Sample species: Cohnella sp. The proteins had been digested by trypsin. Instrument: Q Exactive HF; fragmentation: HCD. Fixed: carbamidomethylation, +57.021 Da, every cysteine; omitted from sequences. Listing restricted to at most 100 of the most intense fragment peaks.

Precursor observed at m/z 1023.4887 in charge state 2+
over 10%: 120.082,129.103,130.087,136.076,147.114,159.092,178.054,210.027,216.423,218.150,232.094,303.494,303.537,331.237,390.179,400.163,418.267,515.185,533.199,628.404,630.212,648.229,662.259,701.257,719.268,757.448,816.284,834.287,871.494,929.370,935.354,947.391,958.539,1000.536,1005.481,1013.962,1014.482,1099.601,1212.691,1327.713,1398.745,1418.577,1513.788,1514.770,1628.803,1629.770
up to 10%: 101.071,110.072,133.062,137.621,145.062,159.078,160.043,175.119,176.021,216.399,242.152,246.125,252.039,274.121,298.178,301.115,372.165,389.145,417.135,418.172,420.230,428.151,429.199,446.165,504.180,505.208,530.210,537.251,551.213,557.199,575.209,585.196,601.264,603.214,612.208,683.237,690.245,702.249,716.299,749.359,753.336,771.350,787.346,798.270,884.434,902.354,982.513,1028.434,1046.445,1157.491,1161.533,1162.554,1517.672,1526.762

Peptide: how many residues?
It contains 19 residues.

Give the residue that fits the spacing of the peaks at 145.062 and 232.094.
The observed gap, 87.032, agrees with the residue mass of serine (S), 87.032.

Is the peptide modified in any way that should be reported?
No, nothing to report.

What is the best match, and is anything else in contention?
1. SGSWDDADIVENEPISIAK [0.99]

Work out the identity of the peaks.
mz,ion
129.10,y1-H2O
130.09,y1-NH3
145.06,b2
147.11,y1
159.09,Imm-W
218.15,y2
232.09,b3
246.13,internal-SW-CO
274.12,internal-SW
298.18,internal-PIS
331.24,y3
389.15,internal-SWD
390.18,a4
400.16,b4-H2O
418.17,b4
418.27,y4
505.21,a5
515.19,b5-H2O
533.20,b5
628.40,y6
630.21,b6-H2O
648.23,b6
701.26,b7-H2O
719.27,b7
757.45,y7
816.28,b8-H2O
834.29,b8
871.49,y8
929.37,b9-H2O
947.39,b9
982.51,y9-H2O
1000.54,y9
1014.48,precursor-H2O 2+
1028.43,b10-H2O
1046.45,b10
1099.60,y10
1157.49,b11-H2O
1212.69,y11
1327.71,y12
1398.75,y13
1418.58,b13
1513.79,y14
1628.80,y15

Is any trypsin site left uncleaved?
No.

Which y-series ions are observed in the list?
y1, y2, y3, y4, y6, y7, y8, y9, y10, y11, y12, y13, y14 and y15.